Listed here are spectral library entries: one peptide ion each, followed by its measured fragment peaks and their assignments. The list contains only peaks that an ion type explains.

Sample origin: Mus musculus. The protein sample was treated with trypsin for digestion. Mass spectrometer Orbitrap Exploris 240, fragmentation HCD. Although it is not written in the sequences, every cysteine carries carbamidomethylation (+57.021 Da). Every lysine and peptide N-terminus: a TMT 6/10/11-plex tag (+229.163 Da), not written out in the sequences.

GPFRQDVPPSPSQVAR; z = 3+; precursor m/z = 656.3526
BEGIN PEAKS
(112.085 41) [immonium R-NH3]
(120.079 22) [immonium F]
(157.095 33) [internal-PS-CO]
(158.090 31) [y1-NH3]
(175.116 181) [y1]
(185.089 32) [internal-PS]
(230.166 318) [whole tag]
(282.140 31) [internal-PPS]
(287.187 41) [b1]
(295.135 30) [internal-PSQ-H2O]
(313.145 31) [internal-PSQ]
(329.182 27) [y6++]
(344.206 94) [b4++]
(408.233 31) [b5++]
(421.223 49) [y8++]
(465.746 999) [b6++]
(466.222 22) [internal-PPSPS]
(469.749 73) [y9++]
(483.247 31) [internal-PSQVA]
(503.311 24) [a3]
(515.279 117) [b7++]
(531.306 94) [b3]
(563.805 98) [b8++]
(594.279 30) [internal-PPSPSQ]
(612.329 29) [b9++]
(640.330 32) [y6-NH3]
(646.841 29) [b10-H2O++]
(670.376 52) [b4-NH3]
(738.881 36) [b12-H2O++]
(744.387 88) [y7]
(747.886 24) [b12++]
(748.385 33) [b12++ M+1]
(792.407 24) [y14++]
(802.909 24) [b13-H2O++]
(811.913 56) [b13++]
(841.437 268) [y8]
(913.458 184) [b6-NH3]
(920.475 33) [y9-H2O]
(921.462 104) [y9-NH3]
(930.484 176) [b6]
(938.489 487) [y9]
(1012.528 28) [b7-NH3]
(1020.527 23) [y10-NH3]
(1029.551 57) [b7]
(1037.557 286) [y10]
(1152.582 27) [y11]
(1280.641 45) [y12]
END PEAKS
Match confidence: very strong